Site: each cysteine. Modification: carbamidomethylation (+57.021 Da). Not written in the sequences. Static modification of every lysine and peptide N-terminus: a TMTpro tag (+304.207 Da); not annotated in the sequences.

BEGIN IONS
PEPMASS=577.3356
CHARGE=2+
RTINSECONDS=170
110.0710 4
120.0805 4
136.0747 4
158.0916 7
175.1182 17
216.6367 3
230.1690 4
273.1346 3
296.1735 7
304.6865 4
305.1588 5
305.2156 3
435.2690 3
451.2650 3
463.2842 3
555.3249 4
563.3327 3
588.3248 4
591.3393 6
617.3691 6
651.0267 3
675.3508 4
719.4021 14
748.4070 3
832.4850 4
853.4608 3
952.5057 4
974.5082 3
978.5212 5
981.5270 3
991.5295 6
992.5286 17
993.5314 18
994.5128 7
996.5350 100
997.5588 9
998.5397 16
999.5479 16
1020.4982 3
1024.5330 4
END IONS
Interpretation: TGQQLFR (0.99)
Modified residues: only the fixed ones
Theoretical neutral mass: 1152.6576 Da
Error: -0.8 ppm
Matched intensity: 21%
Bond coverage: 6 of 6
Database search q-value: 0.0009
From protein: NADH dehydrogenase [ubiquinone] 1 alpha subcomplex subunit 8 (NDUFA8, P51970)
Position in protein: 92-98
Species: Homo sapiens
Measured neutral mass: 1152.657 Da
Order not shown by the fragments: none
Identified fragments:
- 175.1182: y1
- 435.2690: y3
- 563.3327: y4
- 748.4070: y6
- 463.2842: b2
- 591.3393: b3
- 719.4021: b4
- 832.4850: b5
- 158.0916: y1-NH3
- 305.1588: y2-NH3
- 120.0805: immonium F
- 305.2156: cleaved tag

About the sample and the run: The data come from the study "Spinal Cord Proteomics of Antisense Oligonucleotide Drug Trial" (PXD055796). The sample was sourced from Homo sapiens. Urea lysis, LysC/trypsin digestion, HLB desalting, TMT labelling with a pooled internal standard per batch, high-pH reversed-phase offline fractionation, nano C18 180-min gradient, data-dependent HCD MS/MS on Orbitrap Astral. The sample: run type: fraction series; material: spinal cord tissue; extract: high-pH reversed-phase peptide fraction; fraction: 86. Protease: trypsin. Instrument: Orbitrap Astral; fragmentation: HCD.